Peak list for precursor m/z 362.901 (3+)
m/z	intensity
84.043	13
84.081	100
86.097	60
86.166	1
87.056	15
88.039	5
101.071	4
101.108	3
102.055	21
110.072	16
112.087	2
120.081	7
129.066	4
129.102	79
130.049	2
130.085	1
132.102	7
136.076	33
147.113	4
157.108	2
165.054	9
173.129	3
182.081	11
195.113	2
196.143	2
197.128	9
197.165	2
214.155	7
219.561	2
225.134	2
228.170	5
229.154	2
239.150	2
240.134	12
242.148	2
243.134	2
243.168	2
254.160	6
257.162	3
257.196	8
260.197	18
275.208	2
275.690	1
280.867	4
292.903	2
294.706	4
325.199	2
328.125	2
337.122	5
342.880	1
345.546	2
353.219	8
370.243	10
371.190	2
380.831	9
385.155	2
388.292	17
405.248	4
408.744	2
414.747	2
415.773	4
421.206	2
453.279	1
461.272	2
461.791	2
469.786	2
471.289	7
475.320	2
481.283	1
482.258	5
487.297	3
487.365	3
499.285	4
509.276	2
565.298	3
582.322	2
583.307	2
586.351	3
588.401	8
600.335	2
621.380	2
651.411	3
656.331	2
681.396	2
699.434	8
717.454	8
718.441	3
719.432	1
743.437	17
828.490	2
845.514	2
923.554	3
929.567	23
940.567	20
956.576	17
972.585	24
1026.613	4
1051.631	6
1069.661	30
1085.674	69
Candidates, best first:
#1 KQIETVKKL: firm
Modified residues: none
Theoretical neutral mass: 1085.6808 Da
Share of listed intensity explained: 43%
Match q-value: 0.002
Taxon: Homo sapiens
Order taken from the database: K1-Q2
Peak annotations: 132.102 (y1) | 260.197 (y2) | 388.292 (y3) | 487.365 (y4) | 588.401 (y5) | 294.706 (y5++) | 717.454 (y6) | 415.773 (y7++) | 257.162 (b2) | 370.243 (b3) | 499.285 (b4) | 600.335 (b5) | 243.168 (y2-NH3) | 699.434 (y6-H2O) | 940.567 (y8-H2O) | 471.289 (y8-NH3++) | 239.150 (b2-H2O) | 240.134 (b2-NH3) | 120.081 (b2-H2O++) | 353.219 (b3-NH3) | 481.283 (b4-H2O) | 482.258 (b4-NH3) | 582.322 (b5-H2O) | 583.307 (b5-NH3) | 681.396 (b6-H2O) | 405.248 (b7-H2O++) | 469.786 (b8-NH3++) | 101.108 (a1) | 371.190 (internal QIE) | 84.043 (imm E-H2O) | 84.081 (imm K-NH3) | 86.097 (imm L/I) | 101.071 (imm Q) | 102.055 (imm E)

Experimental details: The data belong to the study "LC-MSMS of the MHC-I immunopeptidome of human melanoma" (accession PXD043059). This one is from Homo sapiens. Recorded for this sample: extract: MHC class I immunoprecipitated peptides. The samples were not digested with a protease. Measurements were performed with orbitrap as the instrument.